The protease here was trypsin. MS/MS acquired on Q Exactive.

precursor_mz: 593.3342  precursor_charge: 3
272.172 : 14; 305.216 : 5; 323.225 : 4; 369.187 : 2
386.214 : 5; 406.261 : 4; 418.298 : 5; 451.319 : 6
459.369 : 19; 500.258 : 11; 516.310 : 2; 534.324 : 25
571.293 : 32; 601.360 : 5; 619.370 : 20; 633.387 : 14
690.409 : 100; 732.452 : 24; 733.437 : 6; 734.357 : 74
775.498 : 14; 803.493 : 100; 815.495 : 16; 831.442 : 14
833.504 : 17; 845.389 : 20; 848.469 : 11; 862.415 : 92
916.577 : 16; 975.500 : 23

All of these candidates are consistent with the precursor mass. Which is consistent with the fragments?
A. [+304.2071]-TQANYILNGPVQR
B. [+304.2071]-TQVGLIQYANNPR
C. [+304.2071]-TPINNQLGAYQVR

B: [+304.2071]-TQVGLIQYANNPR. For the b and y ions, the match counts are 2 for A, 13 for B and 1 for C.

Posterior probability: 99%
Explained peaks:
y2 272.172
tag ion 305.216
y3-NH3 369.187
y3 386.214
b1 406.261
y4 500.258
b2-H2O 516.310
b2 534.324
y5 571.293
b3 633.387
b4 690.409
y6 734.357
a5 775.498
b5 803.493
y7-NH3 845.389
y7 862.415
b6 916.577
y8 975.500